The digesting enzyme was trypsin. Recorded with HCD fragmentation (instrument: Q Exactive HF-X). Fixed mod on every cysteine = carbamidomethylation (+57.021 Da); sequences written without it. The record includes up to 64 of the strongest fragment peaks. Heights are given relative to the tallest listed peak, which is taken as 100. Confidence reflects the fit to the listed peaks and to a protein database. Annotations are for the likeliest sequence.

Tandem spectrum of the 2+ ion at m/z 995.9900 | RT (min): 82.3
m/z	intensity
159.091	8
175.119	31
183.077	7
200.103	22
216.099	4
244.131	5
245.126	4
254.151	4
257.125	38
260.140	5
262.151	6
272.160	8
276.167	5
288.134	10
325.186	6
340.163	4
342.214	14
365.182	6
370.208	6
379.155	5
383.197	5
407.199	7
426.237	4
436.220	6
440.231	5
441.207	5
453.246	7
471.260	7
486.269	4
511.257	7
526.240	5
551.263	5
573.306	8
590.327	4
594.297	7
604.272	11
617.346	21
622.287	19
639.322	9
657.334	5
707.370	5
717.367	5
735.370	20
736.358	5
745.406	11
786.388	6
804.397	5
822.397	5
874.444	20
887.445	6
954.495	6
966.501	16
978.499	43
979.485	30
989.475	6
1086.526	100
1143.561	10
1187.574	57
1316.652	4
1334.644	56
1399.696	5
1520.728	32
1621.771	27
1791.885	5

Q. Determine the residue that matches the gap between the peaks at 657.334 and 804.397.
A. The step is 147.063; phenylalanine (F) has residue mass 147.068 and matches it.

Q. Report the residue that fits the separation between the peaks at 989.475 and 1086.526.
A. The gap amounts to 97.051; the matching residue is proline (P) at residue mass 97.053.

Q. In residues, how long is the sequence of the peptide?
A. Number of residues: 17.

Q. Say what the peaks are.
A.
y9	1086.526
y10	1187.574
y11	1334.644
b3	257.125
y12	1520.728
y1	175.119
y13	1621.771
b2	200.103
y5	617.346
y7	874.444
a4	342.214
y6	745.406
int TW	288.134
b6-H2O	639.322
int GLT	272.160
W immonium	159.091
b5-H2O	453.246
y10^2	594.297
b5	471.260
b2-NH3	183.077
b4	370.208
y8	989.475
b7-H2O	786.388
b8-H2O	887.445
y2	276.167
b7	804.397
int TW-CO	260.140
b6	657.334
y15	1791.885
int GLT-H2O	254.151

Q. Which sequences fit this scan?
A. AQGLTWFTPDEQPLMTR - 0.99

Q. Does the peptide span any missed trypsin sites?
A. Count: 0.